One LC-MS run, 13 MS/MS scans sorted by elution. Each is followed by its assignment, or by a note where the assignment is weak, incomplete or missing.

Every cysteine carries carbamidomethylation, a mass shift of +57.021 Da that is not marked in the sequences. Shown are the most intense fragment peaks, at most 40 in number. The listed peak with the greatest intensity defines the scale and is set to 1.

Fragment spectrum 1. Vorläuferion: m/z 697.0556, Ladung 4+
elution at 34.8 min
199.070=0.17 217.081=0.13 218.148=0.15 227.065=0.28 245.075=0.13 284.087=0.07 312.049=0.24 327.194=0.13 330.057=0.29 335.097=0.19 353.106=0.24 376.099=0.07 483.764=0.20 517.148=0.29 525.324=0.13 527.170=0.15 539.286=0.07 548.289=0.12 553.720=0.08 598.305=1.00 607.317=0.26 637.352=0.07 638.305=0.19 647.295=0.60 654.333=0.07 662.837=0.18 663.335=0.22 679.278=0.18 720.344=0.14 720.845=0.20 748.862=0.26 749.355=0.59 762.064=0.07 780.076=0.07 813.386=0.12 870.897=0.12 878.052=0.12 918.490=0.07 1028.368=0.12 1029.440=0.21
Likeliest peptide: EDGNEEDKENQGDETQ(deam)GQQPPQRR [medium] or EDGNEEDKENQGDETQGQQ(deam)PPQRR [very low] or EDGNEEDKENQGDETQGQ(deam)QPPQRR [very low]
Neutral mass: 2784.193 Da
Peaks accounted for under the best match:
a2: 217.081
b2-H2O: 227.065
b2: 245.075
b3-H2O: 284.087
y5²⁺: 327.194
y8²⁺: 483.764
b5-H2O: 527.170
y9²⁺: 548.289
y11-H2O²⁺: 654.333
y11²⁺: 663.335
y12²⁺: 720.845
y13²⁺: 749.355
y14²⁺: 813.386
b9-H2O: 1028.368

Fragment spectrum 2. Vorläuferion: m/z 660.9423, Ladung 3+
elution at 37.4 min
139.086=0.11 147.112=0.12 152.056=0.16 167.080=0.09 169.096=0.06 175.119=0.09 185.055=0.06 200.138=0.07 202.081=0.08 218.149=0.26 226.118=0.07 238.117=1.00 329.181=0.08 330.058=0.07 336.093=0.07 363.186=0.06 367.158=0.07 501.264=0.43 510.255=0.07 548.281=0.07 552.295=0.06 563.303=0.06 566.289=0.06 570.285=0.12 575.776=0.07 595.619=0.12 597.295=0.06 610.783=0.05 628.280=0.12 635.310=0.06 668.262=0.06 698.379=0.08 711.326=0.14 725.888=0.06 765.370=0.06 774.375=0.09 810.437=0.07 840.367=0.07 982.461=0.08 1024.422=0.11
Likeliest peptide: S(ph)PAEAKS(ph)PASVKS(ph)PGEAK [fairly high]
Modifications: phosphorylation on S1, phosphorylation on S7 and phosphorylation on S13; Intensity explained: 62%; Protein: Neurofilament heavy polypeptide (Nefh, P16884); Protein's organism: Rattus norvegicus; Neutral mass: 1979.805 Da
Peaks accounted for:
y1: 147.112
b2-H3PO4: 167.080
internal-PA: 169.096
y2-H2O: 200.138
y2: 218.149
b3-H3PO4: 238.117
y3-H2O: 329.181
b3: 336.093
b4-H3PO4: 367.158
y5: 501.264
b6-H3PO4: 566.289
y6-H3PO4: 570.285
y11²⁺: 575.776
prec-H3PO4³⁺: 628.280
y6: 668.262
y7-H3PO4: 698.379
y15-H3PO4²⁺: 774.375
y9: 982.461

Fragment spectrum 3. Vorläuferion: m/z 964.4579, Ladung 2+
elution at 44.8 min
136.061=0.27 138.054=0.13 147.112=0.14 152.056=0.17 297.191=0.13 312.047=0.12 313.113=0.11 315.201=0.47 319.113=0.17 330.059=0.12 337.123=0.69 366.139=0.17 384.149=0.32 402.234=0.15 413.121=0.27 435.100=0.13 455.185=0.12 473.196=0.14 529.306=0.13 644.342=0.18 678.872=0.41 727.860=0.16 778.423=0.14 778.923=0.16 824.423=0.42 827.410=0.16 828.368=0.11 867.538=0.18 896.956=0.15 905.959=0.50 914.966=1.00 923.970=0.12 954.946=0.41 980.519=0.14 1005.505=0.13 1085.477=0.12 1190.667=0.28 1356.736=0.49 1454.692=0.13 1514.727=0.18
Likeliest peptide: ENSAAPS(ph)PIRPHSTSPAK as its M+1 isotope [fairly high]
Modifications: phosphorylation on S7; Intensity explained: 57%; Protein: Paralemmin-1 (Palm, Q920Q0); Protein's organism: Rattus norvegicus; Neutral mass: 1926.901 Da (M+1 peak)
Peaks accounted for:
y1: 147.112
y3-H2O: 297.191
b3-H2O: 313.113
y3: 315.201
b4-H2O: 384.149
y4: 402.234
b5-H2O: 455.185
b5: 473.196
y13-H3PO4²⁺: 678.872
y13²⁺: 727.860
y8: 824.423
prec-H3PO4²⁺: 914.966
prec-H2O²⁺: 954.946
y9: 980.519
b10-H3PO4: 1005.505
b10-H2O: 1085.477
y11: 1190.667
y13-H3PO4: 1356.736
y13: 1454.692
b15-H3PO4: 1514.727

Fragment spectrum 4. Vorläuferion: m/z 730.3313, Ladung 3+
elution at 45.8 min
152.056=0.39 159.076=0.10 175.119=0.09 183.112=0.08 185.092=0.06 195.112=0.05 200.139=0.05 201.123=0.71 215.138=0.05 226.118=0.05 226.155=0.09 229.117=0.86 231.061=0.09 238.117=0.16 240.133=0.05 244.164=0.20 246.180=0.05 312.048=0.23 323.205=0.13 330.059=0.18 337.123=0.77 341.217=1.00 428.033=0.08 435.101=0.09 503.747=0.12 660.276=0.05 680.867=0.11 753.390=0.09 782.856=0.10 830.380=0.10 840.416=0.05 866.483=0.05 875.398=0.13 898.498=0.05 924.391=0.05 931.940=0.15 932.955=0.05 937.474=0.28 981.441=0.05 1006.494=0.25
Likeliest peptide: VELGQN(deam)GEEKS(ph)PSSTSHPPK [fairly high]
Modifications: deamidation on N6 and phosphorylation on S11; Intensity explained: 59%; Protein: RCSD domain containing 1 (Rcsd1, A0A8I5YCC4); Protein's organism: Rattus norvegicus; Neutral mass: 2187.972 Da
Peaks accounted for:
internal-PS: 185.092
internal-PP: 195.112
a2: 201.123
y2-H2O: 226.155
b2: 229.117
y2: 244.164
y3-H2O: 323.205
y3: 341.217
y10-H3PO4²⁺: 503.747
y7: 753.390
y15-H3PO4²⁺: 782.856
y8: 840.416
y17-H3PO4²⁺: 875.398
y17²⁺: 924.391
y18-H3PO4²⁺: 931.940
y9: 937.474
y10-H3PO4: 1006.494

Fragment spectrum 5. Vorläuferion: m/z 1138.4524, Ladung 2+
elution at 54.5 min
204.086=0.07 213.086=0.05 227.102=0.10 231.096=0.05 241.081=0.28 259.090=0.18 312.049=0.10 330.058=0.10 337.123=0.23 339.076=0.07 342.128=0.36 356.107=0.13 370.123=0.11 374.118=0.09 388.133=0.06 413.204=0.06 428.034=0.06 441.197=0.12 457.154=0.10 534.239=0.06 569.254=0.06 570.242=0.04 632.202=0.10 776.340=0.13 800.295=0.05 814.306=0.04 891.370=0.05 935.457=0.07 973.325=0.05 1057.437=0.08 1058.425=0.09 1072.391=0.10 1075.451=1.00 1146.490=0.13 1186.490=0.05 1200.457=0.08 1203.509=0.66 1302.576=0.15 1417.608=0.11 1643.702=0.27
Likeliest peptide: EEEEDPEDVGAPSDNQEEEK as its M+1 isotope [high]
Modifications: none; Intensity explained: 84%; Protein: SPARC-like protein 1 (Sparcl1, P24054); Protein's organism: Rattus norvegicus; Neutral mass: 2274.890 Da (M+1 peak)
Peaks accounted for:
internal-DP: 213.086
internal-PE: 227.102
a2: 231.096
b2-H2O: 241.081
b2: 259.090
internal-EDP: 342.128
internal-EED-H2O: 356.107
b3-H2O: 370.123
internal-EED: 374.118
b3: 388.133
internal-PEDV: 441.197
internal-DPED: 457.154
y4: 534.239
internal-PEDVGA: 569.254
b5: 632.202
y6: 776.340
y7: 891.370
b8: 973.325
y9-H2O: 1057.437
y9-NH3: 1058.425
b9: 1072.391
y9: 1075.451
y10: 1146.490
y11-NH3: 1186.490
b11: 1200.457
y11: 1203.509
y12: 1302.576
y13: 1417.608
y15: 1643.702

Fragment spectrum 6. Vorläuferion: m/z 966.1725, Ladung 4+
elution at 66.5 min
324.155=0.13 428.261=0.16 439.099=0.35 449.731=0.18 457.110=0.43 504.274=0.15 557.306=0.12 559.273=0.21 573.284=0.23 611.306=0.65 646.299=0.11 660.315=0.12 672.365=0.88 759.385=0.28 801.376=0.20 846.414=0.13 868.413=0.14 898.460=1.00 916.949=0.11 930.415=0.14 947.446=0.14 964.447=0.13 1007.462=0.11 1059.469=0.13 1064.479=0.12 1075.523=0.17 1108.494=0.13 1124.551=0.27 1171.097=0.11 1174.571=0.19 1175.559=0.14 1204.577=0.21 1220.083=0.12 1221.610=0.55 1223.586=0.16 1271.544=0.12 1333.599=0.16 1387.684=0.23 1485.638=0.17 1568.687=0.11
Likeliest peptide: SVKEDSLSTGAEENTSNSTEKT(ph)PS(ph)PPEPEPAGTAQK as its M+1 isotope [low] or SVKEDSLSTGAEENTSNS(ph)TEKTPS(ph)PPEPEPAGTAQK as its M+1 isotope [very low] or SVKEDSLSTGAEENTSNST(ph)EKTPS(ph)PPEPEPAGTAQK as its M+1 isotope [very low]
Neutral mass: 3860.661 Da (M+1 peak)
Peaks accounted for under the best match:
internal-PPE: 324.155
y9²⁺: 449.731
y5: 504.274
y6-H2O: 557.306
b5: 559.273
y12²⁺: 611.306
b6: 646.299
y7: 672.365
b7: 759.385
b8: 846.414
y9: 898.460
y19-H3PO4²⁺: 1007.462
y20-H3PO4²⁺: 1064.479
b11: 1075.523
y11: 1124.551
b12: 1204.577
y12: 1221.610
b24-H3PO4²⁺: 1271.544
b13: 1333.599
y14-H3PO4: 1387.684
y14: 1485.638
y15-H3PO4: 1568.687

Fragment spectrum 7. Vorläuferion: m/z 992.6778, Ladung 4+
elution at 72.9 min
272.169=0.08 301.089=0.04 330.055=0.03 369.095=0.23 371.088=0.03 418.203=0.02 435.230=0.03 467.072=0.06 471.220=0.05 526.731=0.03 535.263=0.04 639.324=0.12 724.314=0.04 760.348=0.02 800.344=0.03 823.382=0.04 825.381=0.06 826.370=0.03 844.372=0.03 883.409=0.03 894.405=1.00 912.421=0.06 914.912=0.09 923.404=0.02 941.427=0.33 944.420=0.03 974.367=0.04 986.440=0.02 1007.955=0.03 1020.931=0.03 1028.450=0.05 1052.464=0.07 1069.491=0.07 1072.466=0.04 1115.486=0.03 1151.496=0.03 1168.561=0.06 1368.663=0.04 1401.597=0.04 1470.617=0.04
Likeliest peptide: GEKGQNGEDLSTGGAS(ph)PSAEGEPM(ox)SESLVQPGHDSEATK as its M+1 isotope [medium] or GEKGQNGEDLSTGGAS(ph)PSAEGEP(ox)MSESLVQPGHDSEATK as its M+1 isotope [very low]
Neutral mass: 3966.682 Da (M+1 peak)
Peaks accounted for under the best match:
y9²⁺: 471.220
y10-NH3²⁺: 526.731
y5: 535.263
b8: 800.344
y8-H2O: 826.370
y8: 844.372
y17²⁺: 914.912
y9-H2O: 923.404
y9: 941.427
y19²⁺: 1007.955
b22-H3PO4²⁺: 1020.931
b10: 1028.450
y10-NH3: 1052.464
y10: 1069.491
y20²⁺: 1072.466
b11: 1115.486
y22²⁺: 1151.496
y11: 1168.561
y13: 1368.663
b15: 1401.597
b16-H3PO4: 1470.617

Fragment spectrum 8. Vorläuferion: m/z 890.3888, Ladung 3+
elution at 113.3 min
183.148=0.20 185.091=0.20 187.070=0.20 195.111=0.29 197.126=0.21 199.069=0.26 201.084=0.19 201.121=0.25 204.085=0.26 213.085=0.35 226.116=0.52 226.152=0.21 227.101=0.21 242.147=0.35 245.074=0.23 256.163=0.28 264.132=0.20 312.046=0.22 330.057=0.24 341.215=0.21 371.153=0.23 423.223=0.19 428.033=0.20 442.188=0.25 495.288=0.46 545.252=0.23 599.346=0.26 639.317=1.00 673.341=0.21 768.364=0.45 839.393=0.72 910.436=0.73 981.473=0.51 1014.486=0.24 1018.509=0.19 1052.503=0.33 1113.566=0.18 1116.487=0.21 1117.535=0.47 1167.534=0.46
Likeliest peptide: ESTAAYQTSSS(ph)PPIDAAAAEPYGFR as its M+2 isotope [low] or ESTAAY(ph)QTSSSPPIDAAAAEPYGFR as its M+2 isotope [very low] or ESTAAYQTSS(ph)SPPIDAAAAEPYGFR as its M+2 isotope [very low] or ES(ph)TAAYQTSSSPPIDAAAAEPYGFR as its M+2 isotope [very low]
Neutral mass: 2668.145 Da (M+2 peak)
Peaks accounted for under the best match:
b2-H2O: 199.069
b4-H2O: 371.153
internal-PPID: 423.223
b5-H2O: 442.188
y5: 639.317
y6: 768.364
y7: 839.393
y8: 910.436
y9: 981.473
y10: 1052.503
y11: 1167.534

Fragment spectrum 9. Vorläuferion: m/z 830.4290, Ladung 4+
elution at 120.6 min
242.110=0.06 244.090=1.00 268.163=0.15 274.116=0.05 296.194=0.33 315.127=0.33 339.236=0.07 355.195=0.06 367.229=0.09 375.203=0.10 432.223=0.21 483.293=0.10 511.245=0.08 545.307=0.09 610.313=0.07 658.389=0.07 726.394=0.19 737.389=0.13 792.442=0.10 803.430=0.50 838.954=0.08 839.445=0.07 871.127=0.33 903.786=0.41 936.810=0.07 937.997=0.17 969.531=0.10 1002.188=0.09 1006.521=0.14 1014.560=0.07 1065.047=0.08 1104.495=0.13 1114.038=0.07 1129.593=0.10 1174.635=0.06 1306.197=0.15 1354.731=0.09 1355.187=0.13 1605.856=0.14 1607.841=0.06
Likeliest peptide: DQAPVVPGS(ph)LKGQSPTAPGPPKDQ(deam)GAVLLGPMK [fairly high]
Modifications: phosphorylation on S9 and deamidation on Q24; Intensity explained: 76%; Protein: Microtubule-associated protein 6 (Map6, Q63560); Protein's organism: Rattus norvegicus; Neutral mass: 3317.687 Da
Peaks accounted for:
b2: 244.090
internal-APV: 268.163
internal-PVV: 296.194
b3: 315.127
internal-APVV: 367.229
y3: 375.203
y4: 432.223
b5: 511.245
y5: 545.307
b6: 610.313
y6: 658.389
y14²⁺: 726.394
y16²⁺: 803.430
y17²⁺: 838.954
y27³⁺: 903.786
y28³⁺: 936.810
y19²⁺: 937.997
y30³⁺: 1002.188
y10: 1014.560
y22-H2O²⁺: 1065.047
y11: 1129.593
y27-H3PO4²⁺: 1306.197
y13: 1354.731
y27²⁺: 1355.187
y16: 1605.856

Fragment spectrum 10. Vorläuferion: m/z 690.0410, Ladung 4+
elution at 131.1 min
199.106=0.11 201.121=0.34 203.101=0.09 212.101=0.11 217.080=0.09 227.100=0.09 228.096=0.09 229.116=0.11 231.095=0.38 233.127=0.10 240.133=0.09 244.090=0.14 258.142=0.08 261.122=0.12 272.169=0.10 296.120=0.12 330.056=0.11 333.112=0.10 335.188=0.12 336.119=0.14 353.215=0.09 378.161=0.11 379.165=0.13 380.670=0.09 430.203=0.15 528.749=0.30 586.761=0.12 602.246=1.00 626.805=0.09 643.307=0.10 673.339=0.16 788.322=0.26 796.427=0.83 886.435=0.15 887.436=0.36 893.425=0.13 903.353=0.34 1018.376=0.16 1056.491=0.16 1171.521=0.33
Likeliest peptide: GRTDGDWDDQEVLDYFSDKES(ph)AK as its M+1 isotope [low] or GRTDGDWDDQEVLDYFS(ph)DKESAK as its M+1 isotope [low]
Neutral mass: 2756.135 Da (M+1 peak)
Peaks accounted for under the best match:
y2-NH3: 201.121
internal-TD: 217.080
internal-EV: 229.116
internal-KE-H2O: 240.133
internal-DQ: 244.090
internal-KE: 258.142
y6²⁺: 379.165
b4: 430.203
y9-H3PO4²⁺: 528.749
b6: 602.246
b7: 788.322
y8-H3PO4: 893.425
b8: 903.353
b9: 1018.376
y9-H3PO4: 1056.491
y10-H3PO4: 1171.521

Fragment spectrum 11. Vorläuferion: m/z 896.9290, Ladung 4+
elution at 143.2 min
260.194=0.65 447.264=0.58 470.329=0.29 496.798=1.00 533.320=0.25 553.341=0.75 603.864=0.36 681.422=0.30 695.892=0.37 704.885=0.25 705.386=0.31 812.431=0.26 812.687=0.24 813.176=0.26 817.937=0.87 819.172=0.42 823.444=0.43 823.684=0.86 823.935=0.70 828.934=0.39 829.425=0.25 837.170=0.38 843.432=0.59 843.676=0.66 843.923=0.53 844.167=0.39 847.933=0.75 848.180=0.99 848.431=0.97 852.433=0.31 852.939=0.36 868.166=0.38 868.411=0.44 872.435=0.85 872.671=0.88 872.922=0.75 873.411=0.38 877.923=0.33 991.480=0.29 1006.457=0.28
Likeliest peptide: RRPTPATLVLTS(ph)DQS(ph)S(ph)PEVDEDRIPNPLLK [medium] or RRPTPATLVLT(ph)SDQS(ph)S(ph)PEVDEDRIPNPLLK [very low]
Neutral mass: 3583.687 Da
Peaks accounted for under the best match:
y2: 260.194
b8²⁺: 447.264
y4: 470.329
b9²⁺: 496.798
y9²⁺: 533.320
b10²⁺: 553.341
b11²⁺: 603.864
y6: 681.422
b13-H3PO4²⁺: 695.892
y12²⁺: 704.885
y12²⁺ isotope: 705.386
y14²⁺: 817.937

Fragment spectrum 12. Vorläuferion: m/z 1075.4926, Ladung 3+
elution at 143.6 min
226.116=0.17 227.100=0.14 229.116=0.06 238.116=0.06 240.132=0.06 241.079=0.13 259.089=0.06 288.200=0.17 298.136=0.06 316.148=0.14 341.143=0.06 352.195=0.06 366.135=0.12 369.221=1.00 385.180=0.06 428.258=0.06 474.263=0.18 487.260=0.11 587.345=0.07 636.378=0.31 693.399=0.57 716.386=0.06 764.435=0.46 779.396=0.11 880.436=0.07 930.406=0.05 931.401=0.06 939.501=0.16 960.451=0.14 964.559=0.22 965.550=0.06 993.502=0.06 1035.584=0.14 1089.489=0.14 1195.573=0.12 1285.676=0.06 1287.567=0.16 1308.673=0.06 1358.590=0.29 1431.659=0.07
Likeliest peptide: ETSS(ph)PASPQNLQSDTPAFSYASLAGPAVPPR as its M+1 isotope [very low] or ETSSPAS(ph)PQNLQSDTPAFSYASLAGPAVPPR as its M+1 isotope [very low] or ETS(ph)SPASPQN(deam)LQSDTPAFSYASLAGPAVPPR [very low] or ETS(ph)SPASPQNLQSDTPAFSYASLAGPAVPPR as its M+1 isotope [very low]
Neutral mass: 3223.456 Da (M+1 peak)
Peaks accounted for under the best match:
internal-PQ: 226.116
y3-NH3: 352.195
y3: 369.221
y10-NH3²⁺: 474.263
y6: 636.378
y7: 693.399
y8: 764.435
y10: 964.559
y11: 1035.584
y13: 1285.676

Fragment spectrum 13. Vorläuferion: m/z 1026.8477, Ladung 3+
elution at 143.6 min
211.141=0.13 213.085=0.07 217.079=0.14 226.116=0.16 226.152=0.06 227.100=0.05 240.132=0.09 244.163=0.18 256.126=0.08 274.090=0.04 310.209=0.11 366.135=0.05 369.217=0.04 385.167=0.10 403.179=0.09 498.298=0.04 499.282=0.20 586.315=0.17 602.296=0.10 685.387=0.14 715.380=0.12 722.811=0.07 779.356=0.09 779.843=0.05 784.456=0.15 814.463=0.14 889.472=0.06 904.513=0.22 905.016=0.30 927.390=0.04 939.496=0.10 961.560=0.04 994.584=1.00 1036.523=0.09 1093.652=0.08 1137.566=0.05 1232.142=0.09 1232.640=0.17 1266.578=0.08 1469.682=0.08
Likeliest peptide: SVSEINS(ph)DDELPGRGYALVPIVVSPSAPK as its M+2 isotope [medium] or SVSEIN(deam)S(ph)DDELPGRGYALVPIVVSPSAPK as its M+1 isotope [very low]
Protein: TATA element modulatory factor 1 (Tmf1, A0A0G2JZ48); Protein's organism: Rattus norvegicus; Neutral mass: 3077.521 Da (M+2 peak)
Peaks accounted for under the best match:
internal-LP: 211.141
internal-SE: 217.079
y2-H2O: 226.152
y2: 244.163
b3-H2O: 256.126
internal-LVP: 310.209
b4-H2O: 385.167
b4: 403.179
y5: 499.282
y6: 586.315
internal-PGRGYA: 602.296
y7: 685.387
y8: 784.456
y18²⁺: 904.513
y18²⁺ isotope: 905.016
y10: 994.584
y11: 1093.652
y24-H3PO4²⁺: 1232.142
y24-H3PO4²⁺ isotope: 1232.640

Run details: Species listed for the study: Macaca mulatta and Rattus norvegicus. The study develops an antibody-free, single-shot LC-MS/MS method to profile phosphorylation across the whole heat-stable tau protein, first in young versus aged rat frontal cortex and then in rhesus macaque prefrontal cortex. Macaques of different ages, young (<18 years) and aged (>18 years), including an aged animal with known low tau phosphorylation, were analysed. Each sample was run as total lysate and after TiO2 phosphopeptide enrichment, using either DTT or TCEP reduction. Heat-stable (boiled, high salt, beta-mercaptoethanol) brain lysate; DTT or TCEP reduction, iodoacetamide alkylation, trypsin digestion, C18 desalting; total or TiO2-enriched phosphopeptides; nanoAcquity C18 140 min gradient, Q Exactive Plus, top-20 DDA HCD. Proteolysis was carried out with trypsin.